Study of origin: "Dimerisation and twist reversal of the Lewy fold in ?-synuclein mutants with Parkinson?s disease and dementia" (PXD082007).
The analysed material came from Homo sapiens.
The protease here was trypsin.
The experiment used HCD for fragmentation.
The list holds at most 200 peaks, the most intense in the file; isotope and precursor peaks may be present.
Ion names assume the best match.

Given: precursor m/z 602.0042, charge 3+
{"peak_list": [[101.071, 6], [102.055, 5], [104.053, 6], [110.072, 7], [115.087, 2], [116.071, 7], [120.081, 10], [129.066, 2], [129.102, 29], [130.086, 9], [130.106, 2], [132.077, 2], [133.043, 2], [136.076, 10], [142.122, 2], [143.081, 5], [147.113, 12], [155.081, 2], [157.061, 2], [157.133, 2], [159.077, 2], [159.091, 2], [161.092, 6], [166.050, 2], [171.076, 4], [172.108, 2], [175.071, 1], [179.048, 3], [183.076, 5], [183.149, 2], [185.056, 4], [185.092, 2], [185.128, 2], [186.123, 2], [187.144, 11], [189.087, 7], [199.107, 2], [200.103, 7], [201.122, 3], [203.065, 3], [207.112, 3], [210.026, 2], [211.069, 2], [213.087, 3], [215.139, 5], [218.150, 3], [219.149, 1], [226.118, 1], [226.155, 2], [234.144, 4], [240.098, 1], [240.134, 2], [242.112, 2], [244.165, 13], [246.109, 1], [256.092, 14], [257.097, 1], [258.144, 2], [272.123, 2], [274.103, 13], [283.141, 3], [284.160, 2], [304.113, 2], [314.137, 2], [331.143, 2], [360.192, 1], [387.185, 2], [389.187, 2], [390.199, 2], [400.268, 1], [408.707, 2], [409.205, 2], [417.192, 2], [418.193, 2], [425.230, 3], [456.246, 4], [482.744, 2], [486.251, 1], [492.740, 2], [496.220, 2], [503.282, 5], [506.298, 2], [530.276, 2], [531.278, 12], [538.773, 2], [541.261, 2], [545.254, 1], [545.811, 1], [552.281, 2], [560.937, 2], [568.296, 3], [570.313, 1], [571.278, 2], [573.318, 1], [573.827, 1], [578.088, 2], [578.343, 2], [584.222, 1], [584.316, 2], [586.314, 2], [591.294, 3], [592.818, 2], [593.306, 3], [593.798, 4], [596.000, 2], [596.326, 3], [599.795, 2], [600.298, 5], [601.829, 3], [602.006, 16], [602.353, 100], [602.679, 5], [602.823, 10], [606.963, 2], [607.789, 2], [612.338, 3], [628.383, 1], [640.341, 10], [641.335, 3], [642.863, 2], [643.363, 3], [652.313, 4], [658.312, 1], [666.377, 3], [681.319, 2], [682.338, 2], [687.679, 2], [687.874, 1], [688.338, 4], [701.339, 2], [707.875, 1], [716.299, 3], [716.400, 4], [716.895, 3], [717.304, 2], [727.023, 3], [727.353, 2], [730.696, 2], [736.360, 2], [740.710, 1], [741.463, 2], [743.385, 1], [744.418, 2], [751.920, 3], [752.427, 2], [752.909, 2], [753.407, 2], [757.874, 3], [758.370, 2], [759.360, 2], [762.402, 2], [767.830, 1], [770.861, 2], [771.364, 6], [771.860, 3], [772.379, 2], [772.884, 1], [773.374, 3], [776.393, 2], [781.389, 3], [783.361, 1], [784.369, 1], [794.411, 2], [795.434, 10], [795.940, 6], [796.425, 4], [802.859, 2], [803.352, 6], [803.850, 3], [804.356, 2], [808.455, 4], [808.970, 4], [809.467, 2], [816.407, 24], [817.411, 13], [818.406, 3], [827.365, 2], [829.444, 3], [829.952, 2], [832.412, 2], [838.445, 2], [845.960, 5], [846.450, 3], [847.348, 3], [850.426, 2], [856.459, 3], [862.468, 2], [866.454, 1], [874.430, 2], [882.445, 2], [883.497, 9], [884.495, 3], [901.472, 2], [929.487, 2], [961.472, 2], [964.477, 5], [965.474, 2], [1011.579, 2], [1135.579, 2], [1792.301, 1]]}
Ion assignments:
ion	m/z
imm E	102.055
imm F	120.081
y1-H2O	129.102
y1-NH3	130.086
y1-H2O 13C	130.106
y1	147.113
a2	187.144
b2	215.139
b3-H2O	284.160
internal SEAV	387.185
y3	400.268
y9++	506.298
parent-H2O+++	596.000
parent-NH3+++	596.326
parent+++	602.006
y12++	642.863
y12++ 13C	643.363
y13-NH3++	707.875
y13++	716.400
y13++ 13C	716.895
y14++	751.920
y14++ 13C	752.427
y15++	795.434
y15++ 13C	795.940
b16++	829.444
b16++ 13C	829.952
y16++	845.960
y8	883.497
y8 13C	884.495
y9	1011.579
Shortlist:
1) ITSAFSSVKPSEAVPRK [0.95]
2) ITSAFSSVKPSEAVRPK [0.05]
These differ by one swap of neighbours.
Molecular formula: C80H134N22O25
Precursor mass error: +1.0 ppm
Share of listed intensity explained: 22%
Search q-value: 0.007
From protein: Junctional cadherin 5-associated protein (JCAD, Q9P266)